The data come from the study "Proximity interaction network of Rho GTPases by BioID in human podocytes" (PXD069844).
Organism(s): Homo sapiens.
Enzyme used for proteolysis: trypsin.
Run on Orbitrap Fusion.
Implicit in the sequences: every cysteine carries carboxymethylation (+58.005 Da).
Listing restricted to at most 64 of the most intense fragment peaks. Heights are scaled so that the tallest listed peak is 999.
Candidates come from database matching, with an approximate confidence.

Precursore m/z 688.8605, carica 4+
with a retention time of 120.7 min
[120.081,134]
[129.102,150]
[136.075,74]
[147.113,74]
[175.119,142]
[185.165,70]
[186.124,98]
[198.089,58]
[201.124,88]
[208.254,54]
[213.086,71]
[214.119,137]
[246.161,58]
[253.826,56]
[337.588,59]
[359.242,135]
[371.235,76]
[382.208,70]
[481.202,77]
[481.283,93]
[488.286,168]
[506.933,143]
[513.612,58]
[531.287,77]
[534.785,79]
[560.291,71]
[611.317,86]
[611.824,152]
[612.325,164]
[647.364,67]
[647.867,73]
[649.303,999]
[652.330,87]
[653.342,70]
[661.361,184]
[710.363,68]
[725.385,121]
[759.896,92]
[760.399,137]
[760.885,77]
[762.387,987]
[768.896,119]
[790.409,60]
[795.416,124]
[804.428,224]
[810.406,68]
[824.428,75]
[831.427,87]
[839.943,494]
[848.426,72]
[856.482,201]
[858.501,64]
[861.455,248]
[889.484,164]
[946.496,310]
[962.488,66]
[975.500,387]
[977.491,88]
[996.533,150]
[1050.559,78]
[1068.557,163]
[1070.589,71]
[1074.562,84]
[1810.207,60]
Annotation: 175.12 -> y1 +R; 246.16 -> y2 +A; 359.24 -> y3 +L; 488.29 -> y4 +E; 649.30 -> y5 +C; 762.39 -> y6 +I; 861.46 -> y7 +V; 975.50 -> y8 +N; 1074.56 -> y9 +V; 652.33 -> y12++ +SAA; 371.24 -> b3 +LKE; 856.48 -> b7; 1068.56 -> b9 +PD; 534.79 -> b9++; 611.82 -> b11++ +PG; 661.36 -> b12++ +V; 725.39 -> b13++ +Q; 768.90 -> b14++ +S; 804.43 -> b15++ +A; 839.94 -> b16++ +A; 560.29 -> b16+++; 889.48 -> b17++ +V; 946.50 -> b18++ +N; 1050.56 -> b9-H2O; 759.90 -> b14-H2O++; 760.40 -> b14-NH3++; 795.42 -> b15-H2O++; 831.43 -> b16-NH3++; 186.12 -> internal-VN-CO; 213.09 -> internal-DP; 214.12 -> internal-VN; 382.21 -> internal-PGVQ; 612.33 -> b11++ 13C
Top candidate: LKEKLEDPDPGVQSAAVNVICELAR
Chance of being right: 99%
Molecular formula: C118H198N32O41S
Precursor error: +0.6 ppm
Matched intensity: 73%
Protein match: AP-3 complex subunit delta-1 (AP3D1, O14617)
Protein positions: 188-212
Species: Homo sapiens
Residues whose order the peaks leave open: L1-E3, K4-D7, P8-D9, P10-G11